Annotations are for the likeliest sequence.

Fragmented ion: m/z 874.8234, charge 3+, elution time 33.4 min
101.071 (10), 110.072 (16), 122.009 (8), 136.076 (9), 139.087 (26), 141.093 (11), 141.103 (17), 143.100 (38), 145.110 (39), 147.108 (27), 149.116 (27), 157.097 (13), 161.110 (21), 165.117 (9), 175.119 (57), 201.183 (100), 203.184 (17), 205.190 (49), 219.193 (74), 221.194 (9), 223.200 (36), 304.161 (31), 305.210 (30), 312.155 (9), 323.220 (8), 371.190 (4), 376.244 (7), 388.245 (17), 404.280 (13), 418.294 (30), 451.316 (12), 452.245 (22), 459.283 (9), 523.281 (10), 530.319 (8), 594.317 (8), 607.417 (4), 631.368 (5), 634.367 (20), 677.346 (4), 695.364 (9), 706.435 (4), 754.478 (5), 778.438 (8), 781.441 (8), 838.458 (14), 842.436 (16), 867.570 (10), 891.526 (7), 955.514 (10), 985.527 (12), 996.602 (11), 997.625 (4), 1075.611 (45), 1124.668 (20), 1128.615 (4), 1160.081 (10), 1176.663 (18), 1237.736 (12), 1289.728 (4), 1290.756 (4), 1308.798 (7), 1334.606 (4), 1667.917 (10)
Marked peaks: 175.119 y1 +R, 607.417 y2 +K[iTRAQ8plex], 754.478 y3 +F, 867.570 y4 +L, 996.602 y5 +E, 1124.668 y6 +Q, 1237.736 y7 +I, 1308.798 y8 +A, 1667.917 y12, 452.245 b1 +[iTRAQ8plex]-M[Oxidation], 523.281 b2 +A, 594.317 b3 +A, 695.364 b4 +T, 842.436 b5 +F, 955.514 b6 +I, 1290.756 y8-H2O, 459.283 b2-CH4SO, 530.319 b3-CH4SO, 631.368 b4-CH4SO, 677.346 b4-H2O, 778.438 b5-CH4SO, 101.071 imm. Q, 305.210 whole tag
Sequence: [iTRAQ8plex]-M[Oxidation]AATFIGNSTAIQELFK[iTRAQ8plex]R
Chance of being right: 0.99
Chemical formula: C103[13C]14H192N30[15N]2O33S; Backbone bonds with an ion: 14 of 17; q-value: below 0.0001; Precursor neutral mass: 2621.448 Da

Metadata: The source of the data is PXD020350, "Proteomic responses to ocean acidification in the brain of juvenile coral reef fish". Organism: Acanthochromis polyacanthus. Experimental condition: material: whole brain; time: juvenile, 5 weeks old; extract: protein, tryptic peptides, SCX fractionated; mixed channels: control and elevated CO2 (short-term, long-term, inter-generational) for sensitive and tolerant parental phenotypes. The protein sample was treated with trypsin for digestion. Spectra were acquired on Q Exactive HF.